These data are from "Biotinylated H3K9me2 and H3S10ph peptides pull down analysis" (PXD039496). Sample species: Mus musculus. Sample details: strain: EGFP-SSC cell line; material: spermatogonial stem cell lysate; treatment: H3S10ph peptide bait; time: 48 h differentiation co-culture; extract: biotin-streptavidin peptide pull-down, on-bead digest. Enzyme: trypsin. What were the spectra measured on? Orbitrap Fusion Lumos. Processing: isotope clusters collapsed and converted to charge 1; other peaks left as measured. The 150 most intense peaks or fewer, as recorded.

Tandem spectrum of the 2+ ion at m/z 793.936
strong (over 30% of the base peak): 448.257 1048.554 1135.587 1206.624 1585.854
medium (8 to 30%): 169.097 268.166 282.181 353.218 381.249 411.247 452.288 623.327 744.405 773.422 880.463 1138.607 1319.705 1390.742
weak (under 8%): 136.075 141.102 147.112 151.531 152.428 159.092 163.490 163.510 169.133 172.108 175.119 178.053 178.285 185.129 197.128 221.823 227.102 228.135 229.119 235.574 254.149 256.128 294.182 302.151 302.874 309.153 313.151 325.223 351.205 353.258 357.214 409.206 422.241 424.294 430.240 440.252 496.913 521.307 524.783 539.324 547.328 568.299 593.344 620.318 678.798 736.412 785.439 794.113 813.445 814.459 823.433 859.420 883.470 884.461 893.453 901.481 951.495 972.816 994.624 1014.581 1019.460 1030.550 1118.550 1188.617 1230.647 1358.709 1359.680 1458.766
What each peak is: 141.102 [internal PA-CO], 169.097 [internal PA], 169.133 [a2], 175.119 [y1], 185.129 [internal AL], 197.128 [b2], 256.128 [internal ASP], 268.166 [b3], 282.181 [internal PAL], 313.151 [internal SPAG], 353.218 [internal PALA], 381.249 [b4], 411.247 [y3], 424.294 [a5], 440.252 [internal PALAS], 452.288 [b5], 521.307 [b6-H2O], 524.783 [y10++], 539.324 [b6], 568.299 [y11++], 623.327 [y5], 736.412 [y6], 744.405 [y15++], 823.433 [y7], 880.463 [y8], 951.495 [y9], 1030.550 [y10-H2O], 1048.554 [y10], 1118.550 [y11-NH3], 1135.587 [y11], 1188.617 [y12-H2O], 1206.624 [y12], 1319.705 [y13], 1390.742 [y14]
Best candidate: VPALASPAGSLPDHVR - 99%
PTMs: none | Calculated monoisotopic mass: 1585.8576 Da | Share of listed intensity explained: 57% | Bonds covered: 13 of 15 | Protein match: DNA (cytosine-5)-methyltransferase 1 (Dnmt1, P13864) | Protein positions: 10-25 | Protein's organism: Mus musculus